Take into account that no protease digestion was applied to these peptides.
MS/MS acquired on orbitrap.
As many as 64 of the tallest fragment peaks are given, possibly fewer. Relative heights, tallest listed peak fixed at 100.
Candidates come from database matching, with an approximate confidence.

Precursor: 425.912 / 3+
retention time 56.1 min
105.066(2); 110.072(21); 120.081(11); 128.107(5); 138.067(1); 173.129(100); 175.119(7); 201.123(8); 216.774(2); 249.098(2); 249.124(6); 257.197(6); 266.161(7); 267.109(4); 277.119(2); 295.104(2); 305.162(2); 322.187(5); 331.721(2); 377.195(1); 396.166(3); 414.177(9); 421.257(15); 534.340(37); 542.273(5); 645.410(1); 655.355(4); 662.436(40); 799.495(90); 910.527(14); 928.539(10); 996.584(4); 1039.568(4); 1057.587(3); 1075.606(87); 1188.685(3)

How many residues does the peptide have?
Residue count: 10.

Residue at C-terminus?
Arginine, i.e. R.

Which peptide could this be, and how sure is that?
SIFEHKIVFR (confident, 99%)

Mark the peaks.
175.12 [y1] | 322.19 [y2] | 421.26 [y3] | 534.34 [y4] | 662.44 [y5] | 331.72 [y5^2] | 799.50 [y6] | 928.54 [y7] | 1075.61 [y8] | 1188.69 [y9] | 201.12 [b2] | 305.16 [y2-NH3] | 645.41 [y5-NH3] | 910.53 [y7-H2O] | 1057.59 [y8-H2O] | 173.13 [a2] | 249.10 [int EH-H2O] | 249.12 [int FE-CO] | 266.16 [int HK] | 267.11 [int EH] | 277.12 [int FE] | 396.17 [int FEH-H2O] | 414.18 [int FEH] | 542.27 [int FEHK] | 110.07 [immonium H] | 120.08 [immonium F]